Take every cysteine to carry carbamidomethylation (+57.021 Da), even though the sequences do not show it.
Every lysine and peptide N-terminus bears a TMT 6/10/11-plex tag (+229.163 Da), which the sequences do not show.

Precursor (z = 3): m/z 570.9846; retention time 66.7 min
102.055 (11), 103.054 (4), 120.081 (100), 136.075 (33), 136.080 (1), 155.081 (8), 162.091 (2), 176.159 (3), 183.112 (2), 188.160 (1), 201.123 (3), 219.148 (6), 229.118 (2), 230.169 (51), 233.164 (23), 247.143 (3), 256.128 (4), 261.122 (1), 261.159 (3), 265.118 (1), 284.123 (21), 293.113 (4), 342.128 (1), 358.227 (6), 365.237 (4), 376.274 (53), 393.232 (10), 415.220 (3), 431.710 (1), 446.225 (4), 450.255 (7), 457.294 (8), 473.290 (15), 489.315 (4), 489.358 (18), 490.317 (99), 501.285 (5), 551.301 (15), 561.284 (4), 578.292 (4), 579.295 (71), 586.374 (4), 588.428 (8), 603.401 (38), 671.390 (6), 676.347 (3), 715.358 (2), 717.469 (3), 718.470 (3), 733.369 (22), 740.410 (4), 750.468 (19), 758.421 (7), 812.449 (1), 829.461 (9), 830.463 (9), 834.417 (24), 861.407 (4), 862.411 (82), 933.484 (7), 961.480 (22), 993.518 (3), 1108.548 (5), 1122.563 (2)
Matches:
1. YGEPGEVFINK (0.99)
Formula: C74[13C]8H125N15[15N]2O22; Precursor error: -4.3 ppm; Source protein: Splicing factor, proline- and glutamine-rich (Sfpq, Q8VIJ6); Position in protein: 312-322; Organism: Mus musculus
Peak labels:
102.055 11 imm E
103.054 4 unassigned
120.081 100 imm F
136.075 33 imm Y
136.080 1 unassigned
155.081 8 int PG
162.091 2 unassigned
176.159 3 unassigned
183.112 2 unassigned
188.160 1 unassigned
201.123 3 int EV-CO
219.148 6 int VF-CO
229.118 2 int EV
230.169 51 cleaved tag
233.164 23 int FI-CO
247.143 3 int VF
256.128 4 unassigned
261.122 1 unassigned
261.159 3 int FI
265.118 1 unassigned
284.123 21 int GEP
293.113 4 unassigned
342.128 1 unassigned
358.227 6 unassigned
365.237 4 a1+
376.274 53 y1+
393.232 10 b1+
415.220 3 unassigned
431.710 1 unassigned
446.225 4 unassigned
450.255 7 b2+
457.294 8 unassigned
473.290 15 y2-NH3+
489.315 4 unassigned
489.358 18 unassigned
490.317 99 y2+
501.285 5 unassigned
551.301 15 a3+
561.284 4 b3-H2O+
578.292 4 unassigned
579.295 71 b3+
586.374 4 y3-NH3+
588.428 8 unassigned
603.401 38 y3+
671.390 6 unassigned
676.347 3 b4+
715.358 2 b5-H2O+
717.469 3 unassigned
718.470 3 unassigned
733.369 22 b5+
740.410 4 unassigned
750.468 19 y4+
758.421 7 unassigned
812.449 1 unassigned
829.461 9 unassigned
830.463 9 unassigned
834.417 24 a6+
861.407 4 unassigned
862.411 82 b6+
933.484 7 a7+
961.480 22 b7+
993.518 3 unassigned
1108.548 5 b8+
1122.563 2 unassigned

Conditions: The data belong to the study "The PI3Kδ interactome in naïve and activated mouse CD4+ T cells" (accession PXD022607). Taxonomy: Mus musculus. Recorded for this sample: material: CD4+ T cell blasts; extract: streptavidin affinity purification; mixed: p110δ-AviTag vs control pull-down, unstimulated vs TCR-stimulated. The enzyme used for digestion was trypsin. Spectra were recorded on Q Exactive Plus using HCD fragmentation.